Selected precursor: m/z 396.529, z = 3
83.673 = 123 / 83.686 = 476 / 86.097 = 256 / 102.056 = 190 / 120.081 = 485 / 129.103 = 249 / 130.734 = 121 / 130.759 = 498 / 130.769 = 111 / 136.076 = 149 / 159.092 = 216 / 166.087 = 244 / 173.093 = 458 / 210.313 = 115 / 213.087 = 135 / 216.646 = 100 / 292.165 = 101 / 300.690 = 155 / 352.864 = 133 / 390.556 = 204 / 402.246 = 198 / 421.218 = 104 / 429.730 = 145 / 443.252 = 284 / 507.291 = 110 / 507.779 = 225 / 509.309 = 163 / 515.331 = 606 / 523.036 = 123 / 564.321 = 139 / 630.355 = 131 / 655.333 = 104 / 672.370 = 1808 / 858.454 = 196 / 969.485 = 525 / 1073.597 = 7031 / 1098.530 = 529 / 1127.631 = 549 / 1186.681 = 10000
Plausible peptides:
1. AEEWYKSKF: near certain
PTMs: none; Elemental formula: C57H78N12O16; Monoisotopic mass: 1186.5659 Da; Share of listed intensity explained: 19%; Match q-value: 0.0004; Precursor neutral mass: 1186.565 Da; Stretches of unproven order: A1-E3, K6-K8
What each peak is:
mz,ion
102.06,imm. E
120.08,imm. F
136.08,imm. Y
159.09,imm. W
166.09,y1+
173.09,a2+
421.22,y6-NH3++
429.73,y6++
509.31,y4+
672.37,y5+
858.45,y6+
969.49,y7-H2O+
1098.53,y8-H2O+

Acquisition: Source organism: Homo sapiens. About 98 million thawed leukemic blasts were snap-frozen. MHC class I peptides were immunopurified and analysed by label-free LC-MS/MS on a Q Exactive HF, mostly in two technical replicates per sample. Experimental condition: material: xenograft tumor from NSG mouse; clinical group: acute myeloid leukemia; extract: MHC class I peptides. The peptides under study were measured in the absence of a protease digestion step. Instrument = Q Exactive HF.